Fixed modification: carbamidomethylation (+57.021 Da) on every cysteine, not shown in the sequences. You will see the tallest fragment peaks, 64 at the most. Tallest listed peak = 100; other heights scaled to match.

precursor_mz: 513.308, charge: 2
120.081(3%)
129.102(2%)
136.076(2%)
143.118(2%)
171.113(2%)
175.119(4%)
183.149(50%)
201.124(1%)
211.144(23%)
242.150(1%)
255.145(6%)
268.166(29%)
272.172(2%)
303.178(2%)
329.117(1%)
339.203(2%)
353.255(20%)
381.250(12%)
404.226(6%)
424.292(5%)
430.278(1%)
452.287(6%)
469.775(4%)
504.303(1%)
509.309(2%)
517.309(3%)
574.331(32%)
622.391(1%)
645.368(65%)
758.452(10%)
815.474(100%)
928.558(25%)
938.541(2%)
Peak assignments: 175.119 is y1, 303.178 is y3, 404.226 is y4, 517.309 is y5, 574.331 is y6, 645.368 is y7, 758.452 is y8, 815.474 is y9, 928.558 is y10, 211.144 is b2, 268.166 is b3, 381.250 is b4, 452.287 is b5, 509.309 is b6, 622.391 is b7, 183.149 is a2, 353.255 is a4, 424.292 is a5, 504.303 is parent-18^2+, 143.118 is int LG-28, 171.113 is int LG, 242.150 is int GIA
What it could be:
1) PLGIAGITGAR, 99%
Chemical formula: C45H80N14O13; Theoretical neutral mass: 1024.6029 Da; Intensity explained: 94%; Cleavages seen: 9 of 10; Species: Homo sapiens; Termini: one end was not made by the enzyme; Order not fixed by the main ion series: G9-A10

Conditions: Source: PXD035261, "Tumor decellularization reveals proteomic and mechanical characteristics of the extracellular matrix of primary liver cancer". In terms of species, the sample is from Homo sapiens. The enzyme used for digestion was trypsin. MS/MS on Orbitrap Fusion Lumos, fragmentation by HCD.